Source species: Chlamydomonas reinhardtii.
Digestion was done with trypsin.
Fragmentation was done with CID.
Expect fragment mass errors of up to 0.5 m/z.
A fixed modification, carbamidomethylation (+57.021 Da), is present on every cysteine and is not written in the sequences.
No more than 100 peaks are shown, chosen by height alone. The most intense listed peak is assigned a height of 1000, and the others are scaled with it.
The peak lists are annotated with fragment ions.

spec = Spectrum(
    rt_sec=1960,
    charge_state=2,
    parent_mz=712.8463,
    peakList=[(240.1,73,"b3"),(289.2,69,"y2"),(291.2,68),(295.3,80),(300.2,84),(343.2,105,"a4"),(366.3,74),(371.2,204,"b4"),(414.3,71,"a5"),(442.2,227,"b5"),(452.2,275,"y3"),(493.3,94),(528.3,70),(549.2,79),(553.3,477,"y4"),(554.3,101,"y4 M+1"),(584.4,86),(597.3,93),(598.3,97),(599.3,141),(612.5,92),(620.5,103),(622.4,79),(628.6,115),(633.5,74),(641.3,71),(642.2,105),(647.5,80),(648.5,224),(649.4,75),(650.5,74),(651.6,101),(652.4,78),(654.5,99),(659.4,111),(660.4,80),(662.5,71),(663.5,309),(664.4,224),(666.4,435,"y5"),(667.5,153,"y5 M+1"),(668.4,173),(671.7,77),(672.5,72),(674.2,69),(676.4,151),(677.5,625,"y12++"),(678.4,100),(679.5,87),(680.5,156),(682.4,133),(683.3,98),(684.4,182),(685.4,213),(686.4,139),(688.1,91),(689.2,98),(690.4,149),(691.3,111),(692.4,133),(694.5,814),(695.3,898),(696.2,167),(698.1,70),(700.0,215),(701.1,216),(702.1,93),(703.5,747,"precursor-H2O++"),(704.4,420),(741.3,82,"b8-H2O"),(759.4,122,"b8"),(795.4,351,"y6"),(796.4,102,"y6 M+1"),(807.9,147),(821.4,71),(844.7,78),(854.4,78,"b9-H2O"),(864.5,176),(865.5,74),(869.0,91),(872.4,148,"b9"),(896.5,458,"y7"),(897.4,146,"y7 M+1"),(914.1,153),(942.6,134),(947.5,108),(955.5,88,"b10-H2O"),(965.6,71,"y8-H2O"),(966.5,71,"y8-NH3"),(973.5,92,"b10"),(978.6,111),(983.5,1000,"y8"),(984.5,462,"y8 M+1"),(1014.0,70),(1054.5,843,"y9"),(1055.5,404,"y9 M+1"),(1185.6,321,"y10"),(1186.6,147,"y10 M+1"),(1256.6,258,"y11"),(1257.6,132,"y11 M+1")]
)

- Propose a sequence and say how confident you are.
  1) APAMASTELTYNR (secure, 99%)

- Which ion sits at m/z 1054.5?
  The peak at m/z 1054.5 is y9: the last 9 residues (ASTELTYNR), charge 1+.